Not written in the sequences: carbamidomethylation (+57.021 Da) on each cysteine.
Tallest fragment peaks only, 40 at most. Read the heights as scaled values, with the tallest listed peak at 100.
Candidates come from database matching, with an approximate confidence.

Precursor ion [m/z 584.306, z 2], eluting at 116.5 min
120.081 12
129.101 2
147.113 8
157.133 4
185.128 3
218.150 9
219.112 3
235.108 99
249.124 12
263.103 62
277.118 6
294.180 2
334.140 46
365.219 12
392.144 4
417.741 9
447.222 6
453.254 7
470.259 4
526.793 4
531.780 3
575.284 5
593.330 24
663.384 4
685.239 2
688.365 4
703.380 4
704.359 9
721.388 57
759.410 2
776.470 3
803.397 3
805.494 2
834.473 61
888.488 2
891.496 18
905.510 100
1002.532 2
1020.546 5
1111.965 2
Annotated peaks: 905.510 is y7; 235.108 is a2; 263.103 is b2; 834.473 is y6; 721.388 is y5; 334.140 is b3; 593.330 is y4; 120.081 is immonium F; 365.219 is y3; 417.741 is y6^2; 704.359 is y5-17; 218.150 is y2; 147.113 is y1; 453.254 is y7^2; 447.222 is b4; 575.284 is b5; 526.793 is y8^2; 470.259 is internal-LQK(succ); 157.133 is internal-AL-28; 803.397 is b6; 219.112 is internal-FA; 185.128 is internal-AL; 129.101 is y1-18; 888.488 is y7-17
Rank 1: DFALQK(succ)FAK, 99%
PTMs: succinylation on K6
Formula: C55H82N12O16
Theoretical neutral mass: 1166.5972 Da
Intensity explained: 88%
Bonds covered: 8 of 8
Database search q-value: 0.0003
Source protein: GrpE protein homolog, mitochondrial (MGE1, P38523)
Measured neutral mass: 1166.597 Da

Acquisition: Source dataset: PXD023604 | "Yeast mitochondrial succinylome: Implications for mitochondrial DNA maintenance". The sample material stems from Saccharomyces cerevisiae. The sample: material: mitochondria (mitoplasts); genotype: wild type; extract: anti-succinyllysine enrichment. The digestion used trypsin. The instrument in this experiment was LTQ Orbitrap Elite; ions were fragmented by HCD.